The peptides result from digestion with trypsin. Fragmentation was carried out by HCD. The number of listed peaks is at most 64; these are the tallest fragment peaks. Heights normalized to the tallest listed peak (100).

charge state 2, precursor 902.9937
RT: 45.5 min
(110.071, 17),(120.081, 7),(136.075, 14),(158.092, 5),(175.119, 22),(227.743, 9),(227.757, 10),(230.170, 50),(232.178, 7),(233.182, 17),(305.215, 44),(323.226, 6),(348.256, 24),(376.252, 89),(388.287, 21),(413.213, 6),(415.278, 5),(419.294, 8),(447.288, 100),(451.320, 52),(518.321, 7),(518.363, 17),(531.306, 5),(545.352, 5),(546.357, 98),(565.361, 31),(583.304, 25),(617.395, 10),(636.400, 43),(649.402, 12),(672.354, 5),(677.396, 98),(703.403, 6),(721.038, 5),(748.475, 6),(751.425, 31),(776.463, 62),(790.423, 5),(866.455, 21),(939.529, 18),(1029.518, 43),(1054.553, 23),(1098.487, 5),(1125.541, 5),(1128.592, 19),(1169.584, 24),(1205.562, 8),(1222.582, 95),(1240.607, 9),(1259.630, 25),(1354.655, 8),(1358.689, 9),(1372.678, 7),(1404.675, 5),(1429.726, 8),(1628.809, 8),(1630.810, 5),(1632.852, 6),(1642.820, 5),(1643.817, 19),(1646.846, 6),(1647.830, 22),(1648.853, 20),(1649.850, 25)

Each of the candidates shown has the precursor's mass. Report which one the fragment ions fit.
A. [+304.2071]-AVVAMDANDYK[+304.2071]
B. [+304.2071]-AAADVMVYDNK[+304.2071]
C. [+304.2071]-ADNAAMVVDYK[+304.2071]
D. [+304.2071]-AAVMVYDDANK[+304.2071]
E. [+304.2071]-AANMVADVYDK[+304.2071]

D.

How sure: 0.99
Fragment ions:
136.08  imm(Y)
305.22  tag ion
348.26  a1
376.25  b1
419.29  a2
447.29  b2
451.32  y1
518.36  a3
546.36  b3
565.36  y2
636.40  y3
649.40  a4
677.40  b4
748.48  a5
751.43  y4
776.46  b5
866.46  y5
939.53  b6
1029.52  y6
1054.55  b7
1128.59  y7
1169.58  b8
1240.61  b9
1259.63  y8
1354.66  b10
1358.69  y9
1429.73  y10